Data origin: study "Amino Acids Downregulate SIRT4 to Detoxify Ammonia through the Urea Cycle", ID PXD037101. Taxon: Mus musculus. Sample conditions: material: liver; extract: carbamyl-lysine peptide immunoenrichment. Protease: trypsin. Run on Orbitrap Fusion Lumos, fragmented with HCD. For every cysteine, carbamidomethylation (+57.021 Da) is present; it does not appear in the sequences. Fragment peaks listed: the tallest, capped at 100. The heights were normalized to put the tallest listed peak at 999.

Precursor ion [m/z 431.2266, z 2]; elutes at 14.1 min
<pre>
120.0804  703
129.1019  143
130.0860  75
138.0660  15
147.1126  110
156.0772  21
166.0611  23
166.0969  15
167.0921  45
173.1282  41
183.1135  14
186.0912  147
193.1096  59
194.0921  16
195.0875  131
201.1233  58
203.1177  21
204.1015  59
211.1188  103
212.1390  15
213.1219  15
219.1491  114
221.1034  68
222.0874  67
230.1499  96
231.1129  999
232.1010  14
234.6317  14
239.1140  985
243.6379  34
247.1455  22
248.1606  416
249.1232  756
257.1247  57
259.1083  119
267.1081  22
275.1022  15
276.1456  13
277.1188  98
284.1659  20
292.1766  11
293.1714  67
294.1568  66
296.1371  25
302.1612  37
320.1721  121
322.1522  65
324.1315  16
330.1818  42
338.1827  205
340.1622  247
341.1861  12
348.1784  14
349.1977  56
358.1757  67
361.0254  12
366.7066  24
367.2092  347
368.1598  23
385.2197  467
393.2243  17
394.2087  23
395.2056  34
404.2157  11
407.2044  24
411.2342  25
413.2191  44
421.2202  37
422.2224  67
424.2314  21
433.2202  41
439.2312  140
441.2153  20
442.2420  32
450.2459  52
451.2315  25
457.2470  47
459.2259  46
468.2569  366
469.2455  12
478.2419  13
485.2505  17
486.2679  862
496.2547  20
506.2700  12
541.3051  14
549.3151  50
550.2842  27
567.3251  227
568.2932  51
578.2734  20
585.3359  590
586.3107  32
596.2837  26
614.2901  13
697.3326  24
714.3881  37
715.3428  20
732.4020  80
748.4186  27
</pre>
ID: EFVTHTK (prob. 0.99)
Explained intensity: 74%; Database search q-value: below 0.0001; Organism: Mus musculus; Precursor neutral mass: 860.439 Da
Assigned peaks: 147.1126 -> y1, 248.1606 -> y2, 385.2197 -> y3, 486.2679 -> y4, 243.6379 -> y4^2, 585.3359 -> y5, 293.1714 -> y5^2, 732.4020 -> y6, 366.7066 -> y6^2, 277.1188 -> b2, 614.2901 -> b5, 715.3428 -> b6, 358.1757 -> b6^2, 129.1019 -> y1-H2O, 130.0860 -> y1-NH3, 230.1499 -> y2-H2O, 367.2092 -> y3-H2O, 468.2569 -> y4-H2O, 469.2455 -> y4-NH3, 234.6317 -> y4-H2O^2, 567.3251 -> y5-H2O, 284.1659 -> y5-H2O^2, 714.3881 -> y6-H2O, 259.1083 -> b2-H2O, 459.2259 -> b4-H2O, 596.2837 -> b5-H2O, 697.3326 -> b6-H2O, 249.1232 -> a2, 422.2224 -> p-H2O^2, 173.1282 -> internal VT-CO, 183.1135 -> internal VT-H2O, 201.1233 -> internal VT, 211.1188 -> internal TH-CO, 219.1491 -> internal FV-CO, 221.1034 -> internal TH-H2O, 239.1140 -> internal TH, 247.1455 -> internal FV, 320.1721 -> internal VTH-H2O, 322.1522 -> internal THT-H2O, 338.1827 -> internal VTH, 340.1622 -> internal THT, 439.2312 -> internal VTHT, 485.2505 -> internal FVTH, 120.0804 -> immonium F